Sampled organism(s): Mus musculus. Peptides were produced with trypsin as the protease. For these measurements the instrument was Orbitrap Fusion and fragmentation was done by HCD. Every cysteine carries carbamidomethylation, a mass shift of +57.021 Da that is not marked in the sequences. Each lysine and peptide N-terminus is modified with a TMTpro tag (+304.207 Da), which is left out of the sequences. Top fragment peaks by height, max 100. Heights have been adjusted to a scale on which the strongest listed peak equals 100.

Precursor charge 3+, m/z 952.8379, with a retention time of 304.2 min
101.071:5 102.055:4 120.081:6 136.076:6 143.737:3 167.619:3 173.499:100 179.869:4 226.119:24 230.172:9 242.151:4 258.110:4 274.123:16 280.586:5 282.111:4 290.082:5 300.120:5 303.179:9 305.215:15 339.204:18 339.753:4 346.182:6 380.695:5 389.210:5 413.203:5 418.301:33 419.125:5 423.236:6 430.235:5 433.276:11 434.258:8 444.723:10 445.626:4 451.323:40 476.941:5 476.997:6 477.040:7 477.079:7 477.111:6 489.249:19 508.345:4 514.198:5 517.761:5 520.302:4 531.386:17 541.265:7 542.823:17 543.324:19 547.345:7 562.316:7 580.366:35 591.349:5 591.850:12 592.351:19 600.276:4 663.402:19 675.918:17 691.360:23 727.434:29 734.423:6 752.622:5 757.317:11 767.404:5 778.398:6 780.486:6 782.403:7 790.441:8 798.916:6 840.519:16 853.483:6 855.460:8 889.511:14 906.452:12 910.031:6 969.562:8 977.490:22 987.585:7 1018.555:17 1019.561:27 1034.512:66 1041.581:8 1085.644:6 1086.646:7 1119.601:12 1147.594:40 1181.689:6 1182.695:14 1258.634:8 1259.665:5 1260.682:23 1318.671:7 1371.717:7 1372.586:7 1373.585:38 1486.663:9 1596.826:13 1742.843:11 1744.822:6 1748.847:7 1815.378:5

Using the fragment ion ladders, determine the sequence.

Precursor record: m/z 952.8379 | charge 3+ | neutral mass 2855.492 Da.

y series (read from the C-terminus; start 19.018, water plus a proton):
y1 451.323: +432.305 = K(+304.21)
y2 580.366: +129.043 = E
y3 727.434: +147.068 = F
y4 840.519: +113.085 = L/I
y5 969.562: +129.043 = E
y7 1258.634: +289.072 = a gap (could be C(+57.02) + E, in either order)
y8 1371.717: +113.083 = L/I
y10 1596.826: +225.109 = a gap (could be P + Q, in either order)
Interval from the last y ion to the full peptide (MH+): 1259.67 = an open gap

b series, N-terminal end first, starting from the mass of a proton (1.007):
b1 433.276: +432.269 = Q with the terminal +304.21
b2 562.316: +129.040 = E
b3 691.360: +129.044 = E
b4 778.398: +87.038 = S
b5 906.452: +128.054 = Q
b6 977.490: +71.038 = A
b7 1034.512: +57.022 = G
b8 1147.594: +113.082 = L/I
b9 1260.682: +113.088 = L/I

From these steps alone: QEESQAGLL<225.109>L<289.072>ELFEK. Each L may be isoleucine.

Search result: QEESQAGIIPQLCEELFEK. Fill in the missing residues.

PQ weighs 225.111, for the gap of 225.109.
C(+57.02)E weighs 289.073, for the gap of 289.072.
Whole peptide: calculated 2855.487 Da, measured 2855.492.

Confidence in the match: very strong
Fragment annotation:
mz,ion
101.071,imm Q
102.055,imm E
120.081,imm F
242.151,int(AGI)
305.215,whole tag
339.204,int(IPQ)
419.125,int(CEE)
433.276,b1
451.323,y1
562.316,b2
580.366,y2
691.360,b3
727.434,y3
757.317,int(PQLCEE)
778.398,b4
798.916,y10++
840.519,y4
855.460,y11++
906.452,b5
969.562,y5
977.490,b6
1034.512,b7
1119.601,a8
1147.594,b8
1258.634,y7
1260.682,b9
1371.717,y8
1596.826,y10
Further peaks fit a co-eluting peptide: EIWGVEPSDLQIPPPNLPKD [z=3] - b2 547.345, y3 663.402, b4 790.441, b5 889.511, y6 987.585, b6 1018.555, y8 1181.689